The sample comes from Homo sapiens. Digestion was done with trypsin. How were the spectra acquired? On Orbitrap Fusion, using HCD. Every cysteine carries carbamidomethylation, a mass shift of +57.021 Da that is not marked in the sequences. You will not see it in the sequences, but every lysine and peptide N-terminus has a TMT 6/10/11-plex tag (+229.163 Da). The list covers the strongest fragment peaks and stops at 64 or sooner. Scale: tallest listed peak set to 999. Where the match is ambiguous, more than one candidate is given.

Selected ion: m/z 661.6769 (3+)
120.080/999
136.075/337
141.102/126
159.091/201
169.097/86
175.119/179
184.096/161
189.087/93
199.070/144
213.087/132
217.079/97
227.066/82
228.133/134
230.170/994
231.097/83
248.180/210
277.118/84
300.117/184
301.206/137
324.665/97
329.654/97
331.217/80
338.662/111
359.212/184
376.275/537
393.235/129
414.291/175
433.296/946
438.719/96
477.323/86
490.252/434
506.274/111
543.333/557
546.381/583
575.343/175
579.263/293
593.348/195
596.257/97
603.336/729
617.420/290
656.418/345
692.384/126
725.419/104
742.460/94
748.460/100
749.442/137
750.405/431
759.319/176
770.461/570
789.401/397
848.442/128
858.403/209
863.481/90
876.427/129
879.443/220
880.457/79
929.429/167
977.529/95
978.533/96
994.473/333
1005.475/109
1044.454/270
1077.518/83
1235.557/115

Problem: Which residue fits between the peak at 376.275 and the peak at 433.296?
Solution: The gap comes to 57.021. The residue that fits is glycine (G), residue mass 57.021.

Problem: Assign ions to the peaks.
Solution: 376.275 is y1 +K | 433.296 is y2 +G | 546.381 is y3 +L | 617.420 is y4 +A | 748.460 is y5 +M | 579.263 is b3 +DM[+15.9949]S | 789.401 is b5 +PL | 876.427 is b6 +S | 1005.475 is b7 +E | 1235.557 is b9 +TE | 848.442 is a6 | 230.170 is tag ion

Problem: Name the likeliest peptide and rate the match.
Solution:
#1 DM[+15.9949]SPLSETEMALGK	0.99

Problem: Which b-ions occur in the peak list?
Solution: b3, b5, b6, b7 and b9.

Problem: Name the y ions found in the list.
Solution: y1, y2, y3, y4 and y5.

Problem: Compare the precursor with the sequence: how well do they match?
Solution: Taking 661.6775 as the calculated m/z, the error equals -0.9 ppm.